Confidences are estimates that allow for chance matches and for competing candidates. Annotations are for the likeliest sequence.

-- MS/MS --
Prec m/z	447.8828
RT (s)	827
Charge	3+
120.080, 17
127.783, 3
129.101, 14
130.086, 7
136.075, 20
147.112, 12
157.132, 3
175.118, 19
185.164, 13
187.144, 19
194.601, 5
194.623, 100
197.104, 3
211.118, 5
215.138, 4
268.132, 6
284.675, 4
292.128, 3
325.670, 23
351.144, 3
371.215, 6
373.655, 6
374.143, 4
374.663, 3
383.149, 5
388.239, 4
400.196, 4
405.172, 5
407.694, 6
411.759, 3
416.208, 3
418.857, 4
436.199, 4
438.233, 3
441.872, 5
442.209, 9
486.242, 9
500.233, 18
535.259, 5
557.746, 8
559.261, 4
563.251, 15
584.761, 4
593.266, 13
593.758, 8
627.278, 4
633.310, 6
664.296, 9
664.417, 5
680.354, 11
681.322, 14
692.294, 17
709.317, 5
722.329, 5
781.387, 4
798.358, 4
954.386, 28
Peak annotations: 120.080 [Imm-F], 136.075 [Imm-Y], 175.118 [y1], 194.623 [y3^2], 211.118 [b2-NH3], 325.670 [y5^2], 371.215 [y3-NH3], 388.239 [y3], 441.872 [precursor-H2O^3], 486.242 [y4-NH3], 500.233 [y8^2], 535.259 [a5], 557.746 [y9^2], 563.251 [b5], 627.278 [y10-NH3^2], 633.310 [y5-NH3], 664.296 [a6], 692.294 [b6], 954.386 [b8]
Proposed peptide: ARDGYEFDGRR, probability 99%
Molecular formula: C56H84N20O19
Theoretical neutral mass: 1340.6222 Da
Precursor error: +3.3 ppm
Cleavages seen: 6 of 10
Protein match: Probable splicing factor, arginine/serine-rich 3 (rsp-3, Q9NEW6)
Position in protein: 65-75
Protein's organism: Caenorhabditis elegans
Residues whose order the peaks leave open: A1-R2, G4-Y5, F7-D8, G9-R10

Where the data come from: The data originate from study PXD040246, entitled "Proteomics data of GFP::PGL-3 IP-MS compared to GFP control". Taxon: Caenorhabditis elegans. Recorded for this sample: material: embryos; treatment: heat stress (26 °C); extract: GFP-Trap immunoprecipitation. The protease here was trypsin. Run on Orbitrap Exploris 480, fragmented with HCD.